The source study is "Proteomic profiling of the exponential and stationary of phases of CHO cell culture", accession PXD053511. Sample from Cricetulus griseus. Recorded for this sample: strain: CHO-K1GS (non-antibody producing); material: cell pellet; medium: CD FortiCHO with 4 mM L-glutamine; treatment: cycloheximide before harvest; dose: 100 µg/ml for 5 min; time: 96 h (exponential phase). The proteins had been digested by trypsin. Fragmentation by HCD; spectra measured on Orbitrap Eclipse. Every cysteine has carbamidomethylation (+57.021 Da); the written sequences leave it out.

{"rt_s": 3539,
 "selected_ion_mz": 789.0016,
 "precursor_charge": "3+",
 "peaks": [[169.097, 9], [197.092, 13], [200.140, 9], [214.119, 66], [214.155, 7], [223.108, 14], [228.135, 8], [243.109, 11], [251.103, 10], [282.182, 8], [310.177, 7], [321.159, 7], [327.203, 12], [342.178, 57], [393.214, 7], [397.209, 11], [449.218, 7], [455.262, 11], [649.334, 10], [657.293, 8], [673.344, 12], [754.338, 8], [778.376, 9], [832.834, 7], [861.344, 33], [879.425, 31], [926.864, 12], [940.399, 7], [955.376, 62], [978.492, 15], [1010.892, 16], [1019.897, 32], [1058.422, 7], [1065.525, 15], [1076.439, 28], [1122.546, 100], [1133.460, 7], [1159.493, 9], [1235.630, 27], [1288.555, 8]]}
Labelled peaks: 310.177: y2 +YK, 397.209: y3 +S, 657.293: y5 +ME, 1288.555: y10, 832.834: y13++ +SCE, 861.344: y14++ +G, 926.864: y15++ +M, 955.376: y16++ +G, 1019.897: y17++ +E, 1076.439: y18++ +L, 1133.460: y19++ +N, 214.119: b2 +VN, 327.203: b3 +L, 1010.892: y17-H2O++, 197.092: b2-NH3, 200.140: internal-NL-CO, 223.108: internal-SY-CO, 228.135: internal-NL, 251.103: internal-SY
Peptide matches:
1. VNLEGMGSCEEMNKEMESYK	99%
Elemental formula: C95H153N25O37S4 | Share of listed intensity explained: 49% | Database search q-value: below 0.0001 | Precursor neutral mass: 2363.983 Da | Order not fixed by the main ion series: S8-E10, E11-E15, M16-E17, Y19-K20